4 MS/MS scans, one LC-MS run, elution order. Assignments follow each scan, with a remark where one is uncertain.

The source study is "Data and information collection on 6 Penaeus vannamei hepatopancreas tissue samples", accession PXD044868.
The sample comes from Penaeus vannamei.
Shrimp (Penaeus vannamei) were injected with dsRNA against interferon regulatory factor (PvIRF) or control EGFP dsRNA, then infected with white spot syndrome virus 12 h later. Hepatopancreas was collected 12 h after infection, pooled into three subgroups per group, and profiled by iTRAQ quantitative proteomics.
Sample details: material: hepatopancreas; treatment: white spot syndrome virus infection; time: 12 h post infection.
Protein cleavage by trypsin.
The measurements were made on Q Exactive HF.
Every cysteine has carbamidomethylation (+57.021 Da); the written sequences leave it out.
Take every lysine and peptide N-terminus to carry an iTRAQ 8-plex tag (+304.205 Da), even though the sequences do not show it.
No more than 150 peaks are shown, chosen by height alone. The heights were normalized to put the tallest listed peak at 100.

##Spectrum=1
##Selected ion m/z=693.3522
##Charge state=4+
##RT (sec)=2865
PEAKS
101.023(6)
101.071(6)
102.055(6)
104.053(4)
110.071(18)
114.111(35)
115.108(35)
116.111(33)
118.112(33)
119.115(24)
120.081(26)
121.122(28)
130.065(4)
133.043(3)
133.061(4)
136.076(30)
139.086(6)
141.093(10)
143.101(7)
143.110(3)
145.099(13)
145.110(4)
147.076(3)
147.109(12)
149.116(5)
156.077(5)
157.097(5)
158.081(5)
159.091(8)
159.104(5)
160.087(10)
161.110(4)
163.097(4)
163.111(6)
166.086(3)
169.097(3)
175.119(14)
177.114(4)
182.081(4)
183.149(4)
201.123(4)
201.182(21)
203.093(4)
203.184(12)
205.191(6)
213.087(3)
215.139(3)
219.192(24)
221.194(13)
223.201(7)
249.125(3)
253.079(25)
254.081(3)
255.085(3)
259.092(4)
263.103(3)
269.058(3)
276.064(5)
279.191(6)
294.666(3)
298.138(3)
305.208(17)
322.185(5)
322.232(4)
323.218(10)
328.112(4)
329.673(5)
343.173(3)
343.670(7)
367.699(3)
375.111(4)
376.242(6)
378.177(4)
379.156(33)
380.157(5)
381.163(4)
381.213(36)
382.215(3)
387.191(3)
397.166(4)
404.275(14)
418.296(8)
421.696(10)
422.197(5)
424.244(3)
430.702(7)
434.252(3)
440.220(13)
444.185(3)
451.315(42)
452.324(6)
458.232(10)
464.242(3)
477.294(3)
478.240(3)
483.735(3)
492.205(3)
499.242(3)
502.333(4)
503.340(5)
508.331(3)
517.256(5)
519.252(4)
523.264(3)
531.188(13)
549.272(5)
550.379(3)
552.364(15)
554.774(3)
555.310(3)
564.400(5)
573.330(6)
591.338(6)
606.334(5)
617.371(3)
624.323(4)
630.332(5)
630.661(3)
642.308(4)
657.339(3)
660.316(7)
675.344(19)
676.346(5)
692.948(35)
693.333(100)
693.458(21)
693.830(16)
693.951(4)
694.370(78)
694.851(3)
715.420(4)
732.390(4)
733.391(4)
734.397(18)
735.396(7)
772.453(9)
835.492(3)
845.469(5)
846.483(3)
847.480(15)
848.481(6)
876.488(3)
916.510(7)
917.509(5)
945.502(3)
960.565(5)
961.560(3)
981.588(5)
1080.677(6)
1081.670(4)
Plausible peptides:
1. ATEQLIDCINSGDFEGYTK with an M+1 precursor	highly likely
Elemental formula: C106[13C]14H189N29[15N]2O41S | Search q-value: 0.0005 | Protein: CaMKII isoform E (C7M84_002155, A0A423TRR1) | Residues the ladder does not order: D7-E15
Fragment assignments:
y1	451.315
tag reporter	115.108
tag reporter	114.111
tag reporter	116.111
tag reporter	118.112
imm. Y	136.076
tag reporter	121.122
tag reporter	119.115
b4	734.397
b5	847.480
y2	552.364
y4	772.453
b4 M+1	735.396
b5 M+1	848.481
b1	376.242
imm. Q	101.071
imm. E	102.055
b3	606.334
b6	960.565
y3	715.420
imm. C(cam)	133.043
b2	477.294
b6 M+1	961.560

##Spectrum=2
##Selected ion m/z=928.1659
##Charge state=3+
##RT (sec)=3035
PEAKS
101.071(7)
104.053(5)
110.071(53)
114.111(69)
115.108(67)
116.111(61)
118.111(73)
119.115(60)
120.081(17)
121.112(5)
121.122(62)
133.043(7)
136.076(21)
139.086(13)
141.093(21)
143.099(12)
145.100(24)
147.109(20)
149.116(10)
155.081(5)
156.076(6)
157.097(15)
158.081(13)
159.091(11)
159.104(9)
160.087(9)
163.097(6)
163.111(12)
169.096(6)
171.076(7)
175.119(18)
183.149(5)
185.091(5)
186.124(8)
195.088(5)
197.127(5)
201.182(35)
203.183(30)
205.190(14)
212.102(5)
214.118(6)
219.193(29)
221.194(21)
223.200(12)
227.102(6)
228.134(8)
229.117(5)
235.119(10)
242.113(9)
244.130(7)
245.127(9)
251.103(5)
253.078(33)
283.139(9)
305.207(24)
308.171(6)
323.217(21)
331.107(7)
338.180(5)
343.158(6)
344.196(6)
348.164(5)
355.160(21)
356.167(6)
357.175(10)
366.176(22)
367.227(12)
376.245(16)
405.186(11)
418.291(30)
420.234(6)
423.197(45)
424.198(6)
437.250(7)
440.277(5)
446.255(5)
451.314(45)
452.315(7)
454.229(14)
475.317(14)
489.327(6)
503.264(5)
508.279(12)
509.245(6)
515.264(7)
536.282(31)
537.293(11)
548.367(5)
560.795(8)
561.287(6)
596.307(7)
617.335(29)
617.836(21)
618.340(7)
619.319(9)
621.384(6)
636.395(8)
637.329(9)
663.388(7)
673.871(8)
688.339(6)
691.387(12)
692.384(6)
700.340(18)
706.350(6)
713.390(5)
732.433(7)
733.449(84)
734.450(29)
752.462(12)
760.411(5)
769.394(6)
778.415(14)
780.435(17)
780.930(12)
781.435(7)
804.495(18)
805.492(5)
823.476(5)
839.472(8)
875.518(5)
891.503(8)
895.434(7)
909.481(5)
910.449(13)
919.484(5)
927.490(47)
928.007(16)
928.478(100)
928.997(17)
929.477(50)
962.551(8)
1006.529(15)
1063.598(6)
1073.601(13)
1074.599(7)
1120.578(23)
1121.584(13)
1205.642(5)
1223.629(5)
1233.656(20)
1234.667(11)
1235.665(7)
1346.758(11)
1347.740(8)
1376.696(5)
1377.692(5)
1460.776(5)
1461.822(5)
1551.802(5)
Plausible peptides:
1. AVTDSIN(deam)NLINVCTSAAPGQK	almost certain
Elemental formula: C104[13C]14H200N32[15N]2O40S | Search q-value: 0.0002 | Protein: Talin-1 (C7M84_017128, A0A423SL60) | Residues the ladder does not order: T3-D4, G19-Q20
Fragment assignments:
y4	733.449
tag reporter	118.111
tag reporter	114.111
tag reporter	115.108
tag reporter	121.122
tag reporter	116.111
tag reporter	119.115
y1	451.314
y4 M+1	734.450
b8	1120.578
b9	1233.656
y5	804.495
b1	376.245
b7	1006.529
b5	778.415
b2	475.317
b8 M+1	1121.584
y4++	367.227
b4	691.387
b9 M+1	1234.667
b10	1346.758
int(PGQ)	283.139
y3	636.395
y7	962.551
b6	891.503
imm. Q	101.071
y1 M+1	452.315
imm. C(cam)	133.043
b9 M+2	1235.665
int(IN(deam)N)	343.158
y8	1063.598
a3	548.367
y6	875.518
y9	1223.629
y5 M+1	805.492
b11	1460.776
b5-H2O	760.411
tag reporter	121.112

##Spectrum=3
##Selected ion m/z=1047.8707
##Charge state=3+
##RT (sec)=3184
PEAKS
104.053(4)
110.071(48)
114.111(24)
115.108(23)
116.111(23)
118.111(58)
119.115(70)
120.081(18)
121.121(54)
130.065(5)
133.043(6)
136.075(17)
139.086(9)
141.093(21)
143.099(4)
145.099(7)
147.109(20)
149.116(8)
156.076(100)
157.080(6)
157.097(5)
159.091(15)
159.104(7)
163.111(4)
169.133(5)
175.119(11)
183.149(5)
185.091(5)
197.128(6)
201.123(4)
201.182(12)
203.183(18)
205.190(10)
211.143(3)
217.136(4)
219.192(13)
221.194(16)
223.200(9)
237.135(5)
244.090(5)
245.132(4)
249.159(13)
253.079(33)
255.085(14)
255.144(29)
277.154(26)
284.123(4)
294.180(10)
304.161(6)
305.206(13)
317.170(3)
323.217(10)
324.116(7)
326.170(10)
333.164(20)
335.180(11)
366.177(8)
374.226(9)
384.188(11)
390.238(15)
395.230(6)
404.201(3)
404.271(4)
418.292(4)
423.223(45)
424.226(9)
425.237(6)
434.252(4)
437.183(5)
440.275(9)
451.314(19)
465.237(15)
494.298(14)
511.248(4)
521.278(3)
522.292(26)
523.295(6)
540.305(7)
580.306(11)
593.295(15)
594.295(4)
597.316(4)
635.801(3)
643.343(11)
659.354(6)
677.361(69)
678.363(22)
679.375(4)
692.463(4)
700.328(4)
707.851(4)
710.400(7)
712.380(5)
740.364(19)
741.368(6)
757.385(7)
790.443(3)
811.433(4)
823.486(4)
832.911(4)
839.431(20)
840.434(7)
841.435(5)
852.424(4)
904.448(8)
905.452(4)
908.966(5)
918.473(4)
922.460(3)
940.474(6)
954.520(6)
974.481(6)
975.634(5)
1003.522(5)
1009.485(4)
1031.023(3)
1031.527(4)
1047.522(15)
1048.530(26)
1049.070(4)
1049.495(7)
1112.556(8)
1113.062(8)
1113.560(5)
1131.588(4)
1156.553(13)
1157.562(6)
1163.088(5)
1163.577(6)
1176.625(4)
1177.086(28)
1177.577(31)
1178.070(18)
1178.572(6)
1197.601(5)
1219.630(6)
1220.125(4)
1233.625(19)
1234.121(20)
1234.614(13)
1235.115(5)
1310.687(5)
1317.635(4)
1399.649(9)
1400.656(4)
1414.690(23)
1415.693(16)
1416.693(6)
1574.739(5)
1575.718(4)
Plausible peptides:
1. DSSGTVVIELLM(ox)CPGEQVFNPIEER with an M+2 precursor	more likely than not
Fragment assignments:
tag reporter	119.115
tag reporter	118.111
tag reporter	121.121
tag reporter	114.111
y12	1414.690
tag reporter	115.108
tag reporter	116.111
y6-NH3	740.364
y12 M+1	1415.693
y5	643.343
y1	175.119
y7	904.448
y6	757.385
y16++	974.481
y12 M+2	1416.693
imm. C(cam)	133.043
y6-NH3 M+1	741.368
y2	304.161
y13	1574.739
y8	1003.522
y9	1131.588
y12++	707.851
imm. M	104.053
y11	1317.635
y7 M+1	905.452

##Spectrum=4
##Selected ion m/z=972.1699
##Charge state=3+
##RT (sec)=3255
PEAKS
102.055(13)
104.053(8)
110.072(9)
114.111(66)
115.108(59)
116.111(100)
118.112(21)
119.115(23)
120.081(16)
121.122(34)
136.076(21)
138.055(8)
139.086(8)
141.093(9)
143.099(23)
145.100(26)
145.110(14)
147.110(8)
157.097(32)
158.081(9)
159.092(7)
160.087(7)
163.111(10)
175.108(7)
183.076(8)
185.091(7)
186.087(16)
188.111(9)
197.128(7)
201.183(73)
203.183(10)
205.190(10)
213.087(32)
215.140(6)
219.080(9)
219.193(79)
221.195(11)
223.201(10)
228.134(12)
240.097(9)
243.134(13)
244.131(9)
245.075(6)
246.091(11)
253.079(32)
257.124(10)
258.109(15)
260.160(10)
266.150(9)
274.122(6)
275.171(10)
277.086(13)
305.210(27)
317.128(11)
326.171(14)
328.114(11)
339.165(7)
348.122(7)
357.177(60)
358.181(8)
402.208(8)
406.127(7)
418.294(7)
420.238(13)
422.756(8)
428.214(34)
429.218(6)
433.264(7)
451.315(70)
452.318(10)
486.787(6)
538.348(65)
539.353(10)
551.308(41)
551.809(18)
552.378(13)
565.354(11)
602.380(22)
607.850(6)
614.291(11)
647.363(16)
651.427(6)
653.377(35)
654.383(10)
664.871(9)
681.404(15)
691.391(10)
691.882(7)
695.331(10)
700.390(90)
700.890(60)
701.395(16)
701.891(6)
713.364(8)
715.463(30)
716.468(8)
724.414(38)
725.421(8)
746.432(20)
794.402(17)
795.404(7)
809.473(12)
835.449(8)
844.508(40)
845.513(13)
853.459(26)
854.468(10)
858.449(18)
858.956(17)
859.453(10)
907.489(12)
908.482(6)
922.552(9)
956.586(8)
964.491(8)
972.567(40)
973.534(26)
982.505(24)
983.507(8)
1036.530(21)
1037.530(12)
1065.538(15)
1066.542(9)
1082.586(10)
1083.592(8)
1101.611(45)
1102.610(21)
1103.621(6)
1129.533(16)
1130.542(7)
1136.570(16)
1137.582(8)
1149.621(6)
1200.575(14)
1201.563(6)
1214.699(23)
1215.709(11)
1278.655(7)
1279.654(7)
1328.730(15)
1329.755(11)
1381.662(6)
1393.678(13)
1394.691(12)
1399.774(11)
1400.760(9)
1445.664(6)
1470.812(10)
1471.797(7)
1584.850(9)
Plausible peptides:
1. DGMSVLELEDPDILCLQETK with an M+1 precursor	highly likely
Elemental formula: C111[13C]14H209N29[15N]2O43S2 | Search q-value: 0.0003 | Protein: DNA repair nuclease/redox regulator APEX1 (C7M84_013109, A0A3R7QIQ1) | Residues the ladder does not order: G2-S4, P11-L14, E18-T19
Fragment assignments:
tag reporter	116.111
y1	451.315
tag reporter	114.111
tag reporter	115.108
tag reporter	121.122
intact tag	305.210
tag reporter	119.115
tag reporter	118.112
b7	1036.530
b5	794.402
y6-NH3	1065.538
y3	681.404
imm. E	102.055
b10	1393.678
b1	420.238
b6	907.489
y4	809.473
b7 M+1	1037.530
b10 M+1	1394.691
y1 M+1	452.318
y6	1082.586
b4	695.331
y6-NH3 M+1	1066.542
y5	922.552
y6 M+1	1083.592
imm. M	104.053
b5 M+1	795.404
b9	1278.655
b9 M+1	1279.654
b8	1149.621